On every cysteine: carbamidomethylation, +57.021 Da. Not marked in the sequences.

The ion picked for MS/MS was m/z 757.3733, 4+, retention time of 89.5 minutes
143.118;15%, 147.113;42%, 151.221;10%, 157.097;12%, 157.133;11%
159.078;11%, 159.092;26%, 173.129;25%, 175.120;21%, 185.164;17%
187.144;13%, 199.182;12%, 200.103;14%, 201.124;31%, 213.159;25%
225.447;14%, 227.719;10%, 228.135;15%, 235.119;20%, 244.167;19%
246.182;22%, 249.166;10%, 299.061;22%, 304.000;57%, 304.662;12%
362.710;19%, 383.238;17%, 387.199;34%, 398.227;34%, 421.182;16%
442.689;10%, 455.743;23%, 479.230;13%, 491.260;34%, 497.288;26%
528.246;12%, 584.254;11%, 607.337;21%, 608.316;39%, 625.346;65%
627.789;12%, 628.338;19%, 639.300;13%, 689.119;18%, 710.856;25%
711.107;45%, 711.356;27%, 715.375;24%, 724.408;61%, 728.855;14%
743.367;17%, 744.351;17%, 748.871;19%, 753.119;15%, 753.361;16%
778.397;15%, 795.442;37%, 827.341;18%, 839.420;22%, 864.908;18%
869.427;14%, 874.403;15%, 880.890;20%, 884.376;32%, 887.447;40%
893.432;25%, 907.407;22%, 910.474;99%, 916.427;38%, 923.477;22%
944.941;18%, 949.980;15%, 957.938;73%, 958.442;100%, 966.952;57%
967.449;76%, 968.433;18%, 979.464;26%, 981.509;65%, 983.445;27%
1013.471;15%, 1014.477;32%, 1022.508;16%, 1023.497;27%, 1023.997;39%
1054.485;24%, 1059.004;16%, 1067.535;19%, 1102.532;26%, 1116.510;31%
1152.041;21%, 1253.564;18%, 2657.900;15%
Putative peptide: DAPHYGWGVAQAPHSWATLADAVQNHVK
P(correct): 99%
Other contenders: -
Share of listed intensity explained: 67%
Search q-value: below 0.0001
Protein: Thioredoxin reductase 2, mitochondrial (TXNRD2, Q9N2I8)
Organism: Bos taurus
Measured neutral mass: 3025.464 Da
Order not fixed by the main ion series: D1-A2, P3-H4, G6-W7, Q11-A12, P13-H14, S15-W16
Matched peaks:
- 958.44: b18-NH3++
- 910.47: y8
- 967.45: b18++ isotope
- 957.94: b18-H2O++
- 625.35: y5
- 981.51: y9
- 724.41: y6
- 966.95: b18++
- 711.11: y26++++ isotope
- 147.11: y1
- 887.45: y16++
- 1024.00: b19++ isotope
- 608.32: y5-NH3
- 916.43: b17++
- 795.44: y7
- 398.23: y7++
- 491.26: y9++
- 1014.48: b19-H2O++
- 884.38: b8
- 1116.51: b21++
- 983.45: b9
- 711.36: y26++++ 2nd isotope
- 1023.50: b19++
- 497.29: y4
- 159.09: imm W
- 893.43: y8-NH3
- 710.86: y26++++
- 1054.49: b10
- 455.74: y8++
- 246.18: y2
- 907.41: b17-H2O++
- 1152.04: b22++
- 880.89: b16++
- 235.12: int. PH
- 362.71: y6++
- 1253.56: b12
- 827.34: b7
- 383.24: y3
- 744.35: b14++
- 1022.51: y19++
- 421.18: b4
- 1059.00: b20++
- 753.12: parent-NH3++++
- 228.14: int. VQ
- 869.43: y24+++
- 200.10: int. AQ
- 157.10: int. GV
- 304.66: y5-NH3++
- 584.25: b5
- 159.08: a2
- 442.69: b8++

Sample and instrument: Organism of origin: Bos taurus. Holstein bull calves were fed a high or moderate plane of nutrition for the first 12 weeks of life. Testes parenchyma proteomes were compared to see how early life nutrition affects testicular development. Sample conditions: material: testes parenchyma. Proteolysis: trypsin. The instrument was Q Exactive, and the fragmentation method was HCD.